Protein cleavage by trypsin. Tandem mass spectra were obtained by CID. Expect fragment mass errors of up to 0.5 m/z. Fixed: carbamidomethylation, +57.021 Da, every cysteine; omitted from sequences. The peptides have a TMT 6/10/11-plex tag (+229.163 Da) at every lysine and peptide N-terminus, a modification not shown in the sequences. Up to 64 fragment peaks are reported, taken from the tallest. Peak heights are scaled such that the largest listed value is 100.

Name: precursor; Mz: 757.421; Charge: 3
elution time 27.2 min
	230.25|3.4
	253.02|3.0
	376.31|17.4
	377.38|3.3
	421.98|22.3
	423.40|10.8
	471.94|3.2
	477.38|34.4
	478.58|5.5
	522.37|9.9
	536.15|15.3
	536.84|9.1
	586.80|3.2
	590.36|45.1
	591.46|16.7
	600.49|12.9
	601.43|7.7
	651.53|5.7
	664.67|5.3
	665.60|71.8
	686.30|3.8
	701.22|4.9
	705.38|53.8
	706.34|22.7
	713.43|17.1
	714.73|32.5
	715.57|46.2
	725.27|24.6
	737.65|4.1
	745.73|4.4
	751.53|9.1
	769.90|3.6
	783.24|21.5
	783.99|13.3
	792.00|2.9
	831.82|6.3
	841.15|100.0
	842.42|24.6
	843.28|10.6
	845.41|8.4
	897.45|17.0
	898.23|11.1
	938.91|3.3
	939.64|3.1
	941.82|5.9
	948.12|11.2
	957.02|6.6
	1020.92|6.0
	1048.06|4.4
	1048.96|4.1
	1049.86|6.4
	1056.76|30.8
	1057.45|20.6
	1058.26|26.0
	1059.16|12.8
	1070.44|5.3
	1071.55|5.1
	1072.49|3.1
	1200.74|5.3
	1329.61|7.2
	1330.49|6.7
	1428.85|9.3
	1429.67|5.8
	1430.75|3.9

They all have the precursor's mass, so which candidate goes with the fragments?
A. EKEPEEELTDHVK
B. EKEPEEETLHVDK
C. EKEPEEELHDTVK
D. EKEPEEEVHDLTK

Option: D; peptide: EKEPEEEVHDLTK.

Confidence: very high, 99%
Fragment annotation: 841.15: b10++, 665.60: b7++, 705.38: y4+, 590.36: y3+, 477.38: y2+, 714.73: b8++, 842.42: y5+, 706.34: y4+ isotope, 421.98: y5++, 783.24: b9++, 376.31: y1+, 713.43: y10++, 897.45: b11++, 591.46: y3+ isotope, 536.15: y7++ or b5++, 600.49: y8++, 948.12: b12++, 423.40: b3++, 843.28: y5+ isotope, 1428.85: b8+, 751.53: p-H2O+++, 845.41: b3+, 1329.61: b7+, 1330.49: b7+ isotope, 957.02: y12++, 1429.67: b8+ isotope, 478.58: y2+ isotope, 1200.74: b6+, 1070.44: y7+, 938.91: b12-H2O++, 377.38: y1+ isotope